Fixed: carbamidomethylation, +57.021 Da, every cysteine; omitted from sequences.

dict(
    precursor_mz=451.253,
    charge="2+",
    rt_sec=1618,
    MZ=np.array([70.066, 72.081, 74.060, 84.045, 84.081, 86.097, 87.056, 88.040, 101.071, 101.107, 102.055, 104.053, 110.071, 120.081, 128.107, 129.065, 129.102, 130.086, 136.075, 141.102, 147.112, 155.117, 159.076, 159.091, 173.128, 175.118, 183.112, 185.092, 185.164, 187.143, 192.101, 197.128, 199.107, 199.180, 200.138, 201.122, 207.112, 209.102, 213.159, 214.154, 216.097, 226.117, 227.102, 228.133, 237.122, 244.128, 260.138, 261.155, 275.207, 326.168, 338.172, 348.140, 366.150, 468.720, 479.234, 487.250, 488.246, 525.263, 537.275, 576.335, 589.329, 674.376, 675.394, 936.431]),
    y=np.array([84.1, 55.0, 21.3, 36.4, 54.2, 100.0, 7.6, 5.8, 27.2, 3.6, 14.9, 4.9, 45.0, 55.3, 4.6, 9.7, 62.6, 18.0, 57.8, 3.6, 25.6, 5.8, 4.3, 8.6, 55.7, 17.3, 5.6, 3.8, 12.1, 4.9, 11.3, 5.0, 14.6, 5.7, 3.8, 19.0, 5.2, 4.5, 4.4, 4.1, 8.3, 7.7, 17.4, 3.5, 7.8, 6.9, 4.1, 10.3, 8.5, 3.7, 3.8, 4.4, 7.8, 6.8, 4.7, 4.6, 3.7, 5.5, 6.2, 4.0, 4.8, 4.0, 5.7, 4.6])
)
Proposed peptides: unassigned

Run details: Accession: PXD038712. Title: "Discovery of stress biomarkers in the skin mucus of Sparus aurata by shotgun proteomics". Sample source (organism): Sparus aurata. Recorded for this sample: material: skin mucus; treatment: hypoxia. Protease: trypsin. Acquisition instrument: Q Exactive.